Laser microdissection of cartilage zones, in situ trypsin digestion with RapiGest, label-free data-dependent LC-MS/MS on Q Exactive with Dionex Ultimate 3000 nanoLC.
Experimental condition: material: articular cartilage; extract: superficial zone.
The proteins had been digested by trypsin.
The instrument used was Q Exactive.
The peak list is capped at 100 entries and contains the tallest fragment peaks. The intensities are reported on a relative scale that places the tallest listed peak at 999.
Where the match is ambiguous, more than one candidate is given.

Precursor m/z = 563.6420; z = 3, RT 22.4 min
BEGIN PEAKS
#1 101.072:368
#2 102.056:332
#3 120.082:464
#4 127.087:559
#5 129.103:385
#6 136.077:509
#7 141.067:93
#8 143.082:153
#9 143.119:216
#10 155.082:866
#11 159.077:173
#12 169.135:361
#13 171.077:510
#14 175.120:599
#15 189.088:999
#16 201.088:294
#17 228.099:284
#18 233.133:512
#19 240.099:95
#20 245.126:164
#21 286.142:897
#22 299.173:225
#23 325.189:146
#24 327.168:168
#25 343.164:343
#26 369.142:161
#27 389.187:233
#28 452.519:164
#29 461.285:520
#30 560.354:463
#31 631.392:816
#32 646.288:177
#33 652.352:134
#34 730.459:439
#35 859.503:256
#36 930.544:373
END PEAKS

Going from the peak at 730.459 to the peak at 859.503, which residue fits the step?
The residue matching the gap of 129.044 is glutamate (E), residue mass 129.043.

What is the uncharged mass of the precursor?
Neutral mass = 3 × (m/z − 1.00728) = 1687.904 Da.

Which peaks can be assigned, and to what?
175.120 [y1], 461.285 [y4], 560.354 [y5], 631.392 [y6], 730.459 [y7], 859.503 [y8], 930.544 [y9], 389.187 [b3], 646.288 [b5], 325.189 [b3-CH4SO], 233.133 [a2], 101.072 [imm(Q)], 102.056 [imm(E)]

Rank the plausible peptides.
M(ox)LQEQLAEVAVSAKR (confident)

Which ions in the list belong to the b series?
b3 and b5.